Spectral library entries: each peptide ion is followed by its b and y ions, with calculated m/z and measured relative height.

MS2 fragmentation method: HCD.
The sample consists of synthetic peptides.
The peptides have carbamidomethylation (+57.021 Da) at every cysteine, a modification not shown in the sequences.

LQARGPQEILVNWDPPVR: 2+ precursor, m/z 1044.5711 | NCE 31
175.12/3 "y(1)"
242.15/1 "b(2)"
274.19/1 "y(2)"
313.19/1 "b(3)"
371.24/1 "y(3)"
468.29/100 "y(4)"
469.29/17 "b(4)"
497.28/1 "b(9)++"
526.31/1 "b(5)"
553.82/1 "b(10)++"
583.32/1 "y(5)"
623.36/1 "b(6)"
751.42/1 "b(7)"
769.40/1 "y(6)"
880.46/1 "b(8)"
883.44/1 "y(7)"
888.48/1 "y(15)++"
982.51/1 "y(8)"
993.55/1 "b(9)"
1095.59/1 "y(9)"
1106.63/1 "b(10)"
1205.70/1 "b(11)"
1208.68/1 "y(10)"
1319.74/1 "b(12)"
1337.72/1 "y(11)"
1505.82/1 "b(13)"
1562.83/1 "y(13)"
1619.85/1 "y(14)"
1620.85/36 "b(14)"
1914.02/1 "b(17)"

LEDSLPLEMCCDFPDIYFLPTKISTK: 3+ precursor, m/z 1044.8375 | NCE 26
147.11/2 "y(1)"
243.13/31 "b(2)"
335.19/6 "y(3)"
358.16/21 "b(3)"
387.74/3 "y(7)++"
445.19/43 "b(4)"
448.28/4 "y(4)"
517.82/3 "y(9)++"
558.28/34 "b(5)"
599.35/6 "y(10)++"
655.33/3 "b(6)"
761.93/10 "y(13)++"
768.41/5 "b(7)"
774.47/48 "y(7)"
835.46/5 "y(14)++"
887.56/11 "y(8)"
897.46/12 "b(8)"
972.99/4 "y(16)++"
1034.62/8 "y(9)"
1053.01/10 "y(17)++"
1118.53/14 "y(18)++"
1183.05/10 "y(19)++"
1197.69/12 "y(10)"
1239.59/4 "y(20)++"
1288.12/100 "y(21)++"
1310.77/6 "y(11)"
1344.66/3 "y(22)++"
1522.85/11 "y(13)"

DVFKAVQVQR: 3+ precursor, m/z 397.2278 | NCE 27
175.12/11 "y(1)"
201.63/1 "y(3)++"
215.10/17 "b(2)"
265.66/2 "y(4)++"
303.18/18 "y(2)"
362.17/1 "b(3)"
402.25/41 "y(3)"
414.76/28 "y(7)++"
488.29/57 "y(8)++"
490.27/5 "b(4)"
530.30/30 "y(4)"
537.82/1 "y(9)++"
561.30/8 "b(5)"
629.37/25 "y(5)"
660.37/7 "b(6)"
700.41/100 "y(6)"
788.43/1 "b(7)"
828.51/4 "y(7)"

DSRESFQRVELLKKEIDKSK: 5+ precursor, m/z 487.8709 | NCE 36
147.11/100 "y(1)"
181.62/6 "y(3)++"
203.07/6 "b(2)"
234.14/45 "y(2)"
244.61/7 "b(4)++"
288.12/6 "b(5)++"
295.68/8 "y(5)++"
359.17/11 "b(3)"
362.24/33 "y(3)"
363.56/4 "y(9)+++"
401.26/25 "y(10)+++"
424.25/26 "y(7)++"
477.27/41 "y(4)"
503.74/14 "b(8)++"
529.33/14 "y(13)+++"
544.84/31 "y(9)++"
553.27/10 "b(9)++"
572.01/54 "y(14)+++"
575.24/37 "b(5)"
590.35/22 "y(5)"
601.38/13 "y(10)++"
616.00/22 "b(15)+++"
617.79/96 "b(10)++"
621.04/17 "y(15)+++"
650.05/11 "y(16)+++"
653.69/8 "b(16)+++"
674.34/46 "b(11)++"
692.04/13 "b(17)+++"
719.39/35 "y(6)"
730.88/23 "b(12)++"
794.93/13 "b(13)++"
847.49/24 "y(7)"

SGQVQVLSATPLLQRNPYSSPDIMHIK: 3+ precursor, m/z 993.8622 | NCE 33
145.06/23 "b(2)"
147.11/14 "y(1)"
260.20/12 "y(2)"
273.12/100 "b(3)"
372.19/46 "b(4)"
397.26/41 "y(3)"
500.25/23 "b(5)"
528.30/22 "y(4)"
599.31/17 "b(6)"
641.38/23 "y(5)"
756.41/8 "y(6)"
853.46/18 "y(7)"
1005.04/32 "y(17)++"
1027.52/13 "y(9)"
1134.59/28 "y(20)++"
1191.14/39 "y(21)++"
1240.67/20 "y(22)++"
1287.64/18 "y(11)"

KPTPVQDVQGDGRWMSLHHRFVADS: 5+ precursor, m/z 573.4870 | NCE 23
106.05/36 "y(1)"
221.08/6 "y(2)"
226.15/6 "b(2)"
326.19/8 "b(6)++"
327.20/6 "b(3)"
383.71/15 "b(7)++"
416.21/4 "y(7)++"
424.26/16 "b(4)"
433.24/8 "b(8)++"
497.27/6 "b(9)++"
523.32/35 "b(5)"
541.28/4 "y(9)++"
624.30/47 "y(16)+++"
666.98/100 "y(17)+++"
700.01/25 "y(18)+++"
738.35/64 "y(19)+++"
766.41/26 "b(7)"
781.03/20 "y(20)+++"